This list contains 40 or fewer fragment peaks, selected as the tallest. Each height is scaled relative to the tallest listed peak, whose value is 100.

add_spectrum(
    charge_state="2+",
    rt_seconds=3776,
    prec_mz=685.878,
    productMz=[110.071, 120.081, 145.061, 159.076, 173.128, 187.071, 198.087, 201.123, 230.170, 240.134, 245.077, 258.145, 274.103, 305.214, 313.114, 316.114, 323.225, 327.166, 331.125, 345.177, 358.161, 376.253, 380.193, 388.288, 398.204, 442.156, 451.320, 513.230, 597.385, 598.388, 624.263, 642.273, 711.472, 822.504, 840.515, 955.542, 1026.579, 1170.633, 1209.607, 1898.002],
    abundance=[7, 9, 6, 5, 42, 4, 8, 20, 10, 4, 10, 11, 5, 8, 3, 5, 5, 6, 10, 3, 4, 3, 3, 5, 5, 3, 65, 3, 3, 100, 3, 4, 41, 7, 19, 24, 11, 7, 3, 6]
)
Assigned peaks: 451.320: y1 | 598.388: y2 | 711.472: y3 | 840.515: y4 | 955.542: y5 | 1026.579: y6 | 1170.633: y8 | 201.123: b2 | 258.145: b3 | 345.177: b4 | 822.504: y4-H2O | 240.134: b3-H2O | 327.166: b4-H2O | 398.204: b5-H2O | 513.230: b6-H2O | 642.273: b7-H2O | 173.128: a2 | 145.061: int. GS | 159.076: int. SA | 187.071: int. AD | 245.077: int. DE | 274.103: int. SAD | 316.114: int. ADE | 331.125: int. GSAD | 358.161: int. DEL | 120.081: imm F | 305.214: tag ion
Candidates:
#1 SLGSADELFK(+304.21) [99%]
Elemental formula: C55[13C]7H100N12[15N]2O20 | Theoretical neutral mass: 1369.7414 Da | Source protein: Early endosome antigen 1 (Eea1, A0A8I6AIN6) | Location: 196-205 | Protein's organism: Rattus norvegicus

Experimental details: The sample is from Rattus norvegicus. Sample details: material: hippocampus; time: young adult (8 weeks old at start); tmt mix: ethanol gavage and water gavage rats; fraction: 17. Proteins were proteolysed with trypsin. Instrument: Q Exactive HF.